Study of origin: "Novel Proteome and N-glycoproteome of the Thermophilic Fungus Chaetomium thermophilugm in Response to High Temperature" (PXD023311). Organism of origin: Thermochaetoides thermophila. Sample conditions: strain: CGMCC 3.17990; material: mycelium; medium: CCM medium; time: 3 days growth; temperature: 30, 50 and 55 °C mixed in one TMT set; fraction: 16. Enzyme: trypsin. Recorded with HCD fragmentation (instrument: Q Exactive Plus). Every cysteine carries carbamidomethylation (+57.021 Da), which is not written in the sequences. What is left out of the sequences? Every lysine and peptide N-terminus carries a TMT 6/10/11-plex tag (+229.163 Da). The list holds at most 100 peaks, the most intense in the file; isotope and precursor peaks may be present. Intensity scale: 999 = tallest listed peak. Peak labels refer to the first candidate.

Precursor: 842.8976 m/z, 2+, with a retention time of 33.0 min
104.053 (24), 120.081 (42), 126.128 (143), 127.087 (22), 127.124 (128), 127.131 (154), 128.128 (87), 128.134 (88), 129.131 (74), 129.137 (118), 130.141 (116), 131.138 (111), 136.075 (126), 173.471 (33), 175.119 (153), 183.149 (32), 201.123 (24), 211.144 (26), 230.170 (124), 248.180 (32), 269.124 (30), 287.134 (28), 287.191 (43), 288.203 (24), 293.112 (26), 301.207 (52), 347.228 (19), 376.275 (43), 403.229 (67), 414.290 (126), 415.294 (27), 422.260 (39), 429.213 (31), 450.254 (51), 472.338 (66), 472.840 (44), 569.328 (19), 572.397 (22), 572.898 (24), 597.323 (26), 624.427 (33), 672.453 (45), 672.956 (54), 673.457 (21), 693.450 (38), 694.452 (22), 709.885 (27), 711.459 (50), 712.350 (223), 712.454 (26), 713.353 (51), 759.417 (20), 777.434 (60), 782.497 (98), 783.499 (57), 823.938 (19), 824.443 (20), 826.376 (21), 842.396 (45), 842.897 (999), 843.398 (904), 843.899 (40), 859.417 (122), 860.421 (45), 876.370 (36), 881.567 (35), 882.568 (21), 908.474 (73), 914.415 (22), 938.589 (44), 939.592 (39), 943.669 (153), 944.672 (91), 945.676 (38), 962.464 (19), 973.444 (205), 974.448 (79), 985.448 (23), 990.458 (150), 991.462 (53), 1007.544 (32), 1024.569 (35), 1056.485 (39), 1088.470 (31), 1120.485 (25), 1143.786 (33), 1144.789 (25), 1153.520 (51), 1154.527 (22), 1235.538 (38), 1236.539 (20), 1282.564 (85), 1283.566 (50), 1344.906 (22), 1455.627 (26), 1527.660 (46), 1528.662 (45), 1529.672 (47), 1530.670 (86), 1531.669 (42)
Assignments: 842.90 p^2; 843.40 p^2 iso1; 712.35 b4; 973.44 y7; 127.13 reporter; 175.12 y1; 990.46 b6; 126.13 reporter; 127.12 reporter; 136.08 imm. Y; 230.17 intact tag; 859.42 b5; 129.14 reporter; 130.14 reporter; 131.14 reporter; 128.13 reporter; 128.13 reporter; 1282.56 b8; 974.45 y7 iso1; 129.13 reporter; 403.23 y3; 991.46 b6 iso1; 1153.52 b7; 450.25 b2; 713.35 b4 iso1; 1283.57 b8 iso1; 860.42 b5 iso1; 287.19 b1; 120.08 imm. F; 843.90 p^2 iso2; 422.26 a2; 1235.54 y9; 1088.47 y8; 287.13 y2-NH3; 597.32 b3; 293.11 YE internal; 104.05 imm. M; 1154.53 b7 iso1; 826.38 y6; 1236.54 y9 iso1; 962.46 a6; 569.33 a3
Candidate peptides: {"GYFDFMYEVER": "99%"}
Formula: C76[13C]4H110N15[15N]O22S; Calculated mass: 1683.7806 Da; Mass error: +0.0 ppm; Intensity explained: 68%; Cleavages seen: 9 of 10; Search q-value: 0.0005; Taxon: Chaetomium thermophilum